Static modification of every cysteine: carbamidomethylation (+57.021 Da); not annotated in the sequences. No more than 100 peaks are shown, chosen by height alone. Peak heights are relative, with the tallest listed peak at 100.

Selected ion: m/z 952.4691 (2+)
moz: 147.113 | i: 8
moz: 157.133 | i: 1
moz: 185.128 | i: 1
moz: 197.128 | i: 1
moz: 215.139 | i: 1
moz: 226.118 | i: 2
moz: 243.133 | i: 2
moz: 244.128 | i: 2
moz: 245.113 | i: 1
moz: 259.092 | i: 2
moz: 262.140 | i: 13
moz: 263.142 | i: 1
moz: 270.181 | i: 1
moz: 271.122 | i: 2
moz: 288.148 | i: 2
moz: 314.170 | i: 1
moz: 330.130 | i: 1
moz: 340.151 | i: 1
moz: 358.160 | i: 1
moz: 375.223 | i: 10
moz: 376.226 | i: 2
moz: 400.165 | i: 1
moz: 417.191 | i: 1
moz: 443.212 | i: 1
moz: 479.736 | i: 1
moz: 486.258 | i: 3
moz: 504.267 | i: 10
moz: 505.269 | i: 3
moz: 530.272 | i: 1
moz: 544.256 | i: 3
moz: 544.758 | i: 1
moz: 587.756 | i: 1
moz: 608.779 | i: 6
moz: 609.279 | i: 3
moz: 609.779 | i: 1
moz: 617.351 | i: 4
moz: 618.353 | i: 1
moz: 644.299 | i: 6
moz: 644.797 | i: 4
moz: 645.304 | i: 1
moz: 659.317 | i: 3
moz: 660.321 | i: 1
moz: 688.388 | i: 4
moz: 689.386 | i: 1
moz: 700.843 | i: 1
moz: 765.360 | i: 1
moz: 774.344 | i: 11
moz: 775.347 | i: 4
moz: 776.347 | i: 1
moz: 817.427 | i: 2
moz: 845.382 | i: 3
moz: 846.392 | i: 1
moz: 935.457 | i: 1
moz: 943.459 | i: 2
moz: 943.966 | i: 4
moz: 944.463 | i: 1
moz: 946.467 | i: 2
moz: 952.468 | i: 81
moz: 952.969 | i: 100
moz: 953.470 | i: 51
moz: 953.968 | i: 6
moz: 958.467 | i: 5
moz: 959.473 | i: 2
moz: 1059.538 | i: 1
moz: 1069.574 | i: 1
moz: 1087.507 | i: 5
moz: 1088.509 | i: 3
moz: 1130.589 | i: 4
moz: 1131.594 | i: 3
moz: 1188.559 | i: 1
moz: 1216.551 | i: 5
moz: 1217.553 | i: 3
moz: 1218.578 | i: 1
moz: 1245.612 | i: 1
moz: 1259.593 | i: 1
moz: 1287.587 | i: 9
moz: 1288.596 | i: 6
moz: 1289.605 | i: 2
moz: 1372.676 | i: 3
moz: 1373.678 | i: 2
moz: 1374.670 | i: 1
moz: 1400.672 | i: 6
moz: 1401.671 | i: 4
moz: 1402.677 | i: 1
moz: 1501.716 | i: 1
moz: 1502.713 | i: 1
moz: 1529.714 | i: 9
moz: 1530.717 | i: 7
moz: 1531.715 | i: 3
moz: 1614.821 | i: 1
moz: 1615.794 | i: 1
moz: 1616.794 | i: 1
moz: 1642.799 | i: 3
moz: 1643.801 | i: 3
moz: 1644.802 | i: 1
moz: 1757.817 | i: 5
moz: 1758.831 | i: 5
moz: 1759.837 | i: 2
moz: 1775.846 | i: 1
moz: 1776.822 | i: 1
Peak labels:
147.11 → y1 +K
262.14 → y2 +D
375.22 → y3 +L
504.27 → y4 +E
617.35 → y5 +I
688.39 → y6 +A
817.43 → y7 +E
946.47 → y8 +E
1130.59 → y10 +AL
1245.61 → y11 +D
1616.79 → y14 +ELE
288.15 → b2 +MR
417.19 → b3 +E
530.27 → b4 +L
659.32 → b5 +E
774.34 → b6 +D
845.38 → b7 +A
958.47 → b8 +L
479.74 → b8^2
1087.51 → b9 +E
544.26 → b9^2
1216.55 → b10 +E
608.78 → b10^2
1287.59 → b11 +A
644.30 → b11^2
1400.67 → b12 +I
700.84 → b12^2
1529.71 → b13 +E
765.36 → b13^2
1642.80 → b14 +L
1757.82 → b15 +D
244.13 → y2-18
245.11 → y2-17
486.26 → y4-18
271.12 → b2-17
400.17 → b3-17
1188.56 → a10
1259.59 → a11
1372.68 → a12
1501.72 → a13
943.46 → precursor-18^2
952.47 → precursor^2
157.13 → internal-AL-28
185.13 → internal-AL
215.14 → internal-EL-28
243.13 → internal-EL
259.09 → internal-EE
314.17 → internal-ALE
330.13 → internal-EEA
340.15 → internal-LED-18
358.16 → internal-LED
443.21 → internal-ALEE
263.14 → y2 isotope
376.23 → y3 isotope
505.27 → y4 isotope
544.76 → b9^2 isotope
609.28 → b10^2 isotope
609.78 → b10^2 2nd isotope
618.35 → y5 isotope
644.80 → b11^2 isotope
645.30 → b11^2 2nd isotope
660.32 → b5 isotope
689.39 → y6 isotope
775.35 → b6 isotope
776.35 → b6 2nd isotope
846.39 → b7 isotope
943.97 → precursor-18^2 isotope
944.46 → precursor-18^2 2nd isotope
952.97 → precursor^2 isotope
953.47 → precursor^2 2nd isotope
953.97 → precursor^2 3rd isotope
959.47 → b8 isotope
1088.51 → b9 isotope
1131.59 → y10 isotope
1217.55 → b10 isotope
1288.60 → b11 isotope
1289.61 → b11 2nd isotope
1373.68 → a12 isotope
1374.67 → a12 2nd isotope
1401.67 → b12 isotope
1402.68 → b12 2nd isotope
1502.71 → a13 isotope
1530.72 → b13 isotope
1531.72 → b13 2nd isotope
1643.80 → b14 isotope
1644.80 → b14 2nd isotope
1758.83 → b15 isotope
1759.84 → b15 2nd isotope
Sequences that fit:
1. MRELEDALEEAIELDK - 99%
Mods: none
Molecular formula: C80H134N20O31S
Mass error: -0.4 ppm
Share of listed intensity explained: 98%
Organism: Nematostella vectensis
Residues the ladder does not order: M1-R2

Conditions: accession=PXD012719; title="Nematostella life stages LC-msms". The sample originates from Nematostella vectensis. The digesting enzyme was trypsin. Instrument and fragmentation method: Q Exactive, HCD.